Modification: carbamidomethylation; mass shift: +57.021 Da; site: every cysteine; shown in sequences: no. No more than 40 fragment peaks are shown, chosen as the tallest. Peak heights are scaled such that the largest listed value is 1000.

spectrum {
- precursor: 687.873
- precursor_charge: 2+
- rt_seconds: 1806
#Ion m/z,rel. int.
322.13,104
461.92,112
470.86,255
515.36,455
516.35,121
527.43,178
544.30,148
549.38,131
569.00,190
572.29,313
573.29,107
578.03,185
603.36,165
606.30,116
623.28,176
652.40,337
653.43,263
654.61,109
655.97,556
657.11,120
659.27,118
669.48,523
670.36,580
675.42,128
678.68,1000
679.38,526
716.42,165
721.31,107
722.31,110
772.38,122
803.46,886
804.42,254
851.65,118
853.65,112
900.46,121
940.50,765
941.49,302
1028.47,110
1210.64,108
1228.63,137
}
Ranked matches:
* YGTLHSLQQSLK 0.99
Monoisotopic mass: 1373.7303 Da
Backbone bonds with an ion: 9 of 11
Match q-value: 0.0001
Peak annotations:
| m/z | ion |
|---|---|
| 322.13 | b_3 |
| 461.92 | y_8-H2O++ |
| 470.86 | y_8++ |
| 527.43 | y_9++ |
| 544.30 | a_5 |
| 569.00 | y_10-H2O++ |
| 572.29 | b_5 |
| 573.29 | b_5 M+1 |
| 578.03 | y_10++ |
| 603.36 | y_5 |
| 659.27 | b_6 |
| 678.68 | prec-H2O++ |
| 716.42 | y_6 |
| 772.38 | b_7 |
| 803.46 | y_7 |
| 804.42 | y_7 M+1 |
| 900.46 | b_8 |
| 940.50 | y_8 |
| 941.49 | y_8 M+1 |
| 1028.47 | b_9 |
| 1210.64 | b_11-H2O |
| 1228.63 | b_11 |

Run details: organism=Chlamydomonas reinhardtii. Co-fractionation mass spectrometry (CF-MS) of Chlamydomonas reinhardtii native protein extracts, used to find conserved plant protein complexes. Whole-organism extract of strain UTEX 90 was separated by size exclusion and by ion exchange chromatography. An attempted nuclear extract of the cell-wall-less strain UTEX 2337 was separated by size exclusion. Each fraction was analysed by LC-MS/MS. Sample conditions: run type: fraction series; material: whole cells; fraction: 50. Digestion enzyme: trypsin. Fragmented by CID. Fragment tolerance: 0.5 m/z.